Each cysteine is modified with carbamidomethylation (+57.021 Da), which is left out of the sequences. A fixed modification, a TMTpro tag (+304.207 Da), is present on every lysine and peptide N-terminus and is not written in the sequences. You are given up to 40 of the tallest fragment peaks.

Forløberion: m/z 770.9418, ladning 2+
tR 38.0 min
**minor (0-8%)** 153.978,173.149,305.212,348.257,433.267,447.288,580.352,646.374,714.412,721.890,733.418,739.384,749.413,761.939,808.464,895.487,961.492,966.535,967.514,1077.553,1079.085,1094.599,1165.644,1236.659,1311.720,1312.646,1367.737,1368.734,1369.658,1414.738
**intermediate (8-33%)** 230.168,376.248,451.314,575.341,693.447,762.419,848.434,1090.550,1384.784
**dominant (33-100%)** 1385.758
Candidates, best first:
1. AAQASDLEK	99%
PTMs: only the fixed ones; Formula: C54[13C]14H115N13[15N]4O22; Monoisotopic mass: 1539.8754 Da; Precursor error: -4.1 ppm; Share of listed intensity explained: 44%; Backbone bonds with an ion: 8 of 8; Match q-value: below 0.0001; Residues whose order the peaks leave open: none
Assigned peaks: 305.212 (cleaved tag) | 348.257 (a1) | 376.248 (b1) | 447.288 (b2) | 451.314 (y1) | 575.341 (b3) | 580.352 (y2) | 646.374 (b4) | 693.447 (y3) | 733.418 (b5) | 761.939 (prec-H2O^2) | 762.419 (prec-NH3^2) | 808.464 (y4) | 848.434 (b6) | 895.487 (y5) | 966.535 (y6) | 1077.553 (y7-NH3) | 1090.550 (b8) | 1094.599 (y7) | 1165.644 (y8)

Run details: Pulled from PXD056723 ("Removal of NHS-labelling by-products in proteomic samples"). The study's record names Homo sapiens and Bos taurus. The sample: strain: Expi293; material: cell line tryptic peptides; treatment: Tris quench. enzyme=trypsin. MS/MS on Orbitrap Ascend, fragmentation by HCD.